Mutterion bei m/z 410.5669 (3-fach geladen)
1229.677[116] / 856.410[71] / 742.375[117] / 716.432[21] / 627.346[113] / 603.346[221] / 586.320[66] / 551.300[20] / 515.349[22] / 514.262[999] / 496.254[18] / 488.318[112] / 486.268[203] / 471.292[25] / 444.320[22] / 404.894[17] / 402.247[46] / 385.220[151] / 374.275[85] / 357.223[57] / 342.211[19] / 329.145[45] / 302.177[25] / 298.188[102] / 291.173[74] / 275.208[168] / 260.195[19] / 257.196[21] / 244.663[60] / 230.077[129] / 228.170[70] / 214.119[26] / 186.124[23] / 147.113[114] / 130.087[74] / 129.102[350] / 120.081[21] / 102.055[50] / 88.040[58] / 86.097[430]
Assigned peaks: y1+ 147.11 | y2+ 275.21 | y3+ 374.28 | y4+ 488.32 | y4++ 244.66 | y5+ 603.35 | y5++ 302.18 | y6+ 716.43 | b2+ 298.19 | b3+ 385.22 | b4+ 514.26 | b5+ 627.35 | b6+ 742.38 | b7+ 856.41 | y1-H2O+ 129.10 | y1-NH3+ 130.09 | y2-H2O+ 257.20 | y4-NH3+ 471.29 | y5-NH3+ 586.32 | b4-H2O+ 496.25 | a3+ 357.22 | a4+ 486.27 | p-NH3+++ 404.89 | p+ 1229.68 | internal-NV-CO 186.12 | internal-NV 214.12 | internal-VK 228.17 | internal-DN 230.08 | internal-DNV 329.15 | internal-NVK 342.21 | L/I immonium 86.10 | D immonium 88.04 | E immonium 102.06
Candidate: (+27.99)-LRSEIDNVKK (confidence 0.90)
Elemental formula: C52H92N16O18
Calculated monoisotopic mass: 1228.6776 Da
Bonds covered: 8 of 9
Protein match: Keratin, type II cytoskeletal 1 (KRT1, P04264)
Protein's organism: Homo sapiens
Order not fixed by the main ion series: L1-R2

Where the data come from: Organism of origin: Sordaria macrospora. Sample conditions: material: mycelium; medium: biomalt maize medium (BMM), liquid; time: 3 days growth; extract: anti-TagRFP-T pulldown, in-gel tryptic digest. For digestion, trypsin was used. Acquired on Q Exactive HF. The peak lists were processed by MaxQuant, which moves fragments of known charge to their 1+ m/z.